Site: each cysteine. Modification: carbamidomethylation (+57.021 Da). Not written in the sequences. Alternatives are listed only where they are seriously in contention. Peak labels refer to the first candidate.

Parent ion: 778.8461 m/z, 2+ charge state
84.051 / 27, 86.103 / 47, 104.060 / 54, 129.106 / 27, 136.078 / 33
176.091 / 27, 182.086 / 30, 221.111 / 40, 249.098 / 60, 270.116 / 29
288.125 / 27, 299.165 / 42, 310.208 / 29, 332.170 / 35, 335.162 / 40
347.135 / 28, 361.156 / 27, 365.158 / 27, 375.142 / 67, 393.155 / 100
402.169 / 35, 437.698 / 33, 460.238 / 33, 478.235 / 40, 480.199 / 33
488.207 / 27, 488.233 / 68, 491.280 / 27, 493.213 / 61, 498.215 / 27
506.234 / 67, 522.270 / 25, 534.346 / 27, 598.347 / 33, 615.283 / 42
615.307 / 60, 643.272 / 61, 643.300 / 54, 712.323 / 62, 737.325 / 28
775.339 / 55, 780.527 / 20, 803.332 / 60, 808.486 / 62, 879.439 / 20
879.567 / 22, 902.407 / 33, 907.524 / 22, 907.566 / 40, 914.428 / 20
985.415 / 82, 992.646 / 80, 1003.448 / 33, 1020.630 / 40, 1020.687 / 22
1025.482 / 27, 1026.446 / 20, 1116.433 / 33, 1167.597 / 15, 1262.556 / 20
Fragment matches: 182.086 -> y1, 914.428 -> y7, 249.098 -> b2, 393.155 -> b4, 506.234 -> b5, 643.300 -> b6, 803.332 -> b7, 402.169 -> b7++, 902.407 -> b8, 1003.448 -> b9, 1262.556 -> b11, 375.142 -> b4-H2O, 488.233 -> b5-H2O, 493.213 -> b9-H2O++, 221.111 -> a2, 365.158 -> a4, 615.307 -> a6, 775.339 -> a7, 332.170 -> VTM internal, 361.156 -> CVT internal, 498.215 -> SLHC internal, 136.078 -> immonium Y
Peptide: (-17.03)-QHGSLHCVTMQLY, 0.99
Chemical formula: C67H101N19O20S2; Theoretical neutral mass: 1555.6912 Da; Mass error: -8.7 ppm; Backbone bonds with an ion: 9 of 12; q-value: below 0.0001; Measured neutral mass: 1555.678 Da; Order not fixed by the main ion series: Q1-H2, G3-S4, M10-Q11

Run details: Protease: trypsin.